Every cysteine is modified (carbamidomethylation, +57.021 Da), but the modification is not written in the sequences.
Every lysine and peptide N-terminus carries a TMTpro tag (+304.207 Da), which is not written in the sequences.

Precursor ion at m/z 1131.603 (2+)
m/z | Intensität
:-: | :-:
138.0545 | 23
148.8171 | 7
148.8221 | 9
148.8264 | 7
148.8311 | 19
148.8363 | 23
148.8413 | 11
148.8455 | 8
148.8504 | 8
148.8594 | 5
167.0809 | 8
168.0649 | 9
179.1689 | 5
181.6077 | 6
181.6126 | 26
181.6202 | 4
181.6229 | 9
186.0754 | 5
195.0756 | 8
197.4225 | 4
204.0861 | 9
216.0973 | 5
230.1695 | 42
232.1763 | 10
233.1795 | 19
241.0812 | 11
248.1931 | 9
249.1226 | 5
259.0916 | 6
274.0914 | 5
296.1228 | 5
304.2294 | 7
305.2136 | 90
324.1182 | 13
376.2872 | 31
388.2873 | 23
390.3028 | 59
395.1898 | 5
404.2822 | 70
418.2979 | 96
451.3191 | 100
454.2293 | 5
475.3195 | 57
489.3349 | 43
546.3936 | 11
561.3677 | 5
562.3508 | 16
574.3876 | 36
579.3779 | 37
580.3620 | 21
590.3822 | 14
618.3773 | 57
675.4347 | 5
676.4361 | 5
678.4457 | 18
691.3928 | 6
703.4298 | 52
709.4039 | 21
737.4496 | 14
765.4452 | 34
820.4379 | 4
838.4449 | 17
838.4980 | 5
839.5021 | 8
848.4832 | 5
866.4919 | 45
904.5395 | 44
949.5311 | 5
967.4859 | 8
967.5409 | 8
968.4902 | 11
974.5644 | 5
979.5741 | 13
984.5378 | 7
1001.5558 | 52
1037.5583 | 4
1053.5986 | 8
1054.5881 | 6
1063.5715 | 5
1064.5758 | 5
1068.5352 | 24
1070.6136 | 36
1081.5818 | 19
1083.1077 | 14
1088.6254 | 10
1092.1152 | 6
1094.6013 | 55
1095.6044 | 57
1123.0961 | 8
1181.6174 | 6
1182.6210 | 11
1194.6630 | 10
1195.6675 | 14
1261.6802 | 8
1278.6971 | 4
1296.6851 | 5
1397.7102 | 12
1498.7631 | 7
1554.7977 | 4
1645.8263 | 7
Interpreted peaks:
m/z 451.32: y1
m/z 418.30: b1
m/z 305.21: intact tag
m/z 390.30: a1
m/z 618.38: b3
m/z 866.49: b5
m/z 489.33: b2
m/z 765.45: b4
m/z 1068.54: y6
m/z 580.36: y2
m/z 709.40: y3
m/z 1081.58: b7
m/z 838.44: y4
m/z 562.35: y2-H2O
m/z 590.38: a3
m/z 1195.67: b8 13C
m/z 737.45: a4
m/z 1194.66: b8
m/z 967.49: y5
m/z 967.54: b6
m/z 1123.10: parent-NH3^2
m/z 1181.62: y7
m/z 691.39: y3-H2O
m/z 1064.58: b7-H2O 13C
m/z 838.50: a5
m/z 1063.57: b7-H2O
m/z 949.53: b6-H2O
m/z 848.48: b5-H2O
m/z 820.44: y4-H2O
m/z 1278.70: b9-NH3
Proposed sequence: IAEFTTNLTEEEEK
Chance of being right: 99%
Also possible: none
Mods: only the fixed ones; Monoisotopic mass: 2261.1924 Da; Matched intensity: 41%; Protein match: Myosin-9 (MYH9, P35579); Organism: Homo sapiens

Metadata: organism=Homo sapiens. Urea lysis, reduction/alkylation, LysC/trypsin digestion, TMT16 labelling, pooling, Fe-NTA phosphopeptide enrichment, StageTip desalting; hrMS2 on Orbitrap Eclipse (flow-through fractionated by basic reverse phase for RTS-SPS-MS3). The sample: strain: RPE1; material: cells; tmt mix: wild type and Cdh1 mutant, barasertib and untreated. Digestion was done with trypsin. Instrument: Orbitrap Eclipse (fragmentation by HCD).